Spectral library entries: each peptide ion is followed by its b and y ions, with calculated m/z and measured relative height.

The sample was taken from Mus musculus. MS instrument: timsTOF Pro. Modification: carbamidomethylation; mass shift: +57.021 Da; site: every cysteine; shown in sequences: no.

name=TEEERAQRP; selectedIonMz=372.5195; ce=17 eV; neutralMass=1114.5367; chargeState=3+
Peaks
[378.709,519] "y6++"
[400.230,397] "y3"
[443.230,628] "y7++"
[471.267,308] "y4"
[507.752,1000] "y8++"

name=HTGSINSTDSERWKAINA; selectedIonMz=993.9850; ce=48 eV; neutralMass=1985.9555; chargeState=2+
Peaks
[317.182,630] "y3"
[383.167,924] "b4"
[496.251,696] "b5"
[610.294,761] "b6"
[697.326,359] "b7"
[702.393,391] "y6"
[798.374,500] "b8"
[913.401,337] "b9"
[987.537,1000] "y8"
[1074.569,489] "y9"

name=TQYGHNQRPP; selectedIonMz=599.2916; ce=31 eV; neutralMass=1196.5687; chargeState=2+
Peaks
[369.224,333] "y3"
[393.177,362] "b3"
[450.198,560] "b4"
[497.283,553] "y4"
[587.257,397] "b5"
[611.326,1000] "y5"
[701.300,234] "b6"
[748.385,383] "y6"
[805.406,617] "y7"
[829.359,298] "b7"
[968.470,780] "y8"
[985.460,376] "b8"
[1082.513,340] "b9"

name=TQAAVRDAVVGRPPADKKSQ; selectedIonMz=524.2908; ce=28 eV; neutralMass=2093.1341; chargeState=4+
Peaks
[362.203,593] "y3"
[372.188,667] "b4"
[407.214,578] "b8++"
[490.298,422] "y4"
[513.788,563] "y9++"
[542.299,563] "y10++"
[591.833,1000] "y11++"
[605.325,244] "y5"
[641.367,496] "y12++"
[676.362,467] "y6"
[734.399,444] "y14++"
[745.415,267] "b15++"
[802.929,348] "b16++"
[812.450,355] "y15++"
[813.421,481] "b8"
[870.468,489] "y8"
[912.490,341] "b9"